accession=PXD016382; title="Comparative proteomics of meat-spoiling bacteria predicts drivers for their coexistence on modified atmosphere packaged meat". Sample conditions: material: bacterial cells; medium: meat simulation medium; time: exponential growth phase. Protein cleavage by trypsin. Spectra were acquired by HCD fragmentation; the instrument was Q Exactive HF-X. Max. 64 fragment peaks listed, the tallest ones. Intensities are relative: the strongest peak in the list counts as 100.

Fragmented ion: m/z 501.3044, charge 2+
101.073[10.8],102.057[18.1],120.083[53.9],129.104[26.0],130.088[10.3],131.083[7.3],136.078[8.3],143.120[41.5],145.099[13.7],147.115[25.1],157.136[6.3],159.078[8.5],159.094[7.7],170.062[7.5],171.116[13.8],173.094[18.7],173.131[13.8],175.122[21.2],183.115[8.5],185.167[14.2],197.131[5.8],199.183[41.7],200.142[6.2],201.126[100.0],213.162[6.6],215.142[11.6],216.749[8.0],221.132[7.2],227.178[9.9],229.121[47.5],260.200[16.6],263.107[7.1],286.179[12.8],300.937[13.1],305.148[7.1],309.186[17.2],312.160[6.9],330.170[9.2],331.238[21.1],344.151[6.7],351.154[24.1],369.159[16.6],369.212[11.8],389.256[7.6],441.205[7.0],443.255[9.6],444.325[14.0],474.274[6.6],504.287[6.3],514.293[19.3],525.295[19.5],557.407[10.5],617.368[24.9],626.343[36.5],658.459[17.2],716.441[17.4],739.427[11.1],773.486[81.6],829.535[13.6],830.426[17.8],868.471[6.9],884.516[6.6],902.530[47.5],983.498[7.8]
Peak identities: 102.057 E immonium; 129.104 y1-H2O; 130.088 y1-NH3; 147.115 y1; 201.126 a2; 229.121 b2; 260.200 y2; 312.160 internal DTL-H2O; 330.170 internal DTL; 331.238 y3; 344.151 b3; 443.255 y8-NH3++; 444.325 y4; 557.407 y5; 658.459 y6; 773.486 y7; 884.516 y8-H2O; 902.530 y8
Call: VEDTLLALK
Confidence: confident
Competing matches: none
Molecular formula: C45H80N10O15
Precursor error: +13.7 ppm
Bond coverage: 8 of 8
Neutral mass: 1000.594 Da
Likely interfering peptide: TALVIDTLR, 2+, precursor 501.31. Ions: 173.094 b2; 175.122 y1; 286.179 b3; 389.256 y3; 504.287 y4; 617.368 y5; 716.441 y6